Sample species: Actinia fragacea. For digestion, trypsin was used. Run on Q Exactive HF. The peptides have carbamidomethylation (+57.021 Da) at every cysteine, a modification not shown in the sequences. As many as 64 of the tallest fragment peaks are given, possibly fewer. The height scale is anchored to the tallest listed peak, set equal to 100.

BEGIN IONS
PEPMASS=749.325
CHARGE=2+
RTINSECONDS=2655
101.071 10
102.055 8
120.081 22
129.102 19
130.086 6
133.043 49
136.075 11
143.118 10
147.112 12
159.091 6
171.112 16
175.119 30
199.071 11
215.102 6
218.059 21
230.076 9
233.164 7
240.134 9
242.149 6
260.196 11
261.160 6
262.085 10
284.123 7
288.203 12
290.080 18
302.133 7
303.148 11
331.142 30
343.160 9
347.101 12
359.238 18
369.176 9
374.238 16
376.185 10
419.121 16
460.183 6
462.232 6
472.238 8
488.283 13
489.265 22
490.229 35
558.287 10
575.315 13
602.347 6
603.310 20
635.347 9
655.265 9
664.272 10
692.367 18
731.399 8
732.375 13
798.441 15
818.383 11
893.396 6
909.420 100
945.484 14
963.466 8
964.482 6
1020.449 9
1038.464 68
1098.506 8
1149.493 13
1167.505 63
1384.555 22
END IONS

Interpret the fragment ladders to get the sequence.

Taking the precursor at m/z 749.325 with its charge of 2+, we get a neutral mass of 1496.635 Da.

y ladder from the C-terminus, baseline water + proton = 19.018:
y1 175.119: +156.101 = R
y2 288.203: +113.084 = L/I
y3 359.238: +71.035 = A
y4 488.283: +129.045 = E
y5 635.347: +147.064 = F
y6 692.367: +57.020 = G
y8 909.420: +217.053 = a gap that may be C(+57.02) + G (this step gives no order)
y9 1038.464: +129.044 = E
y10 1167.505: +129.041 = E
y12 1384.555: +217.050 = a gap that may be C(+57.02) + G (this step gives no order)
End of the y ladder to MH+: 113.09 = L/I

b series, N-terminal end first, starting from the mass of a proton (1.007):
b2 171.112: +170.105 = a gap that may be A + V, or G + L/I (this step gives no order)
b3 331.142: +160.030 = C(+57.02)
b4 460.183: +129.041 = E

Between the cleavages of b 171.112 and y 1384.555, by the precursor mass: 57.02 = G

What the steps support is LGCEE(217.053 Da)GFEALR; they leave the rest open. Leu and Ile weigh the same, so both are written L.

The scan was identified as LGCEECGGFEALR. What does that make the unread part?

Gap 217.053 -> C(cam)G (217.052)
Peptide mass: 1496.639 Da (calculated).

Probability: 0.99
Annotated peaks:
* 175.119 = y1
* 288.203 = y2
* 359.238 = y3
* 488.283 = y4
* 635.347 = y5
* 692.367 = y6
* 909.420 = y8
* 1038.464 = y9
* 1167.505 = y10
* 664.272 = y11++
* 1384.555 = y12
* 171.112 = b2
* 331.142 = b3
* 460.183 = b4
* 1020.449 = y9-H2O
* 1149.493 = y10-H2O
* 655.265 = y11-H2O++
* 143.118 = a2
* 303.148 = a3
* 218.059 = GC internal
* 262.085 = CE-CO internal
* 290.080 = CE internal
* 347.101 = GCE internal
* 419.121 = CEE internal
* 102.055 = E immonium
* 120.081 = F immonium
* 133.043 = C(cam) immonium